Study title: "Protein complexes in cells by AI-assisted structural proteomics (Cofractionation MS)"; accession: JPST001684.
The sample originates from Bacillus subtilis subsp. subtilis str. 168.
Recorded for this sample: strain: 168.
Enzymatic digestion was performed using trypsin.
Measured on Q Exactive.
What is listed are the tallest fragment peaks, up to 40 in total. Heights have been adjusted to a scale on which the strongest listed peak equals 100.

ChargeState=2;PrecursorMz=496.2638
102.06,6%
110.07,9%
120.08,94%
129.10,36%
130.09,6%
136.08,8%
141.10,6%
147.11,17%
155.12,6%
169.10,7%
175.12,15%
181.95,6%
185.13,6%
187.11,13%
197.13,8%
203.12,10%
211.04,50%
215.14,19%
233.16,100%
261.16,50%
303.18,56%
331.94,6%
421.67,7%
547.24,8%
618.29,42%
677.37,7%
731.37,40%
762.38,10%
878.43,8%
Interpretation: LFIAEDQR
Confidence: 0.99
Other candidates: none in contention
Modifications: none; Bonds covered: 6 of 7; From protein: Uncharacterized transcriptional regulatory protein YvfU (yvfU, O07019); Residues: 4-11; Organism: Bacillus subtilis; Neutral mass: 990.513 Da
Interpreted peaks: 175.12 y1; 303.18 y2; 547.24 y4; 618.29 y5; 731.37 y6; 878.43 y7; 261.16 b2; 233.16 a2; 185.13 internal IA; 102.06 imm E; 120.08 imm F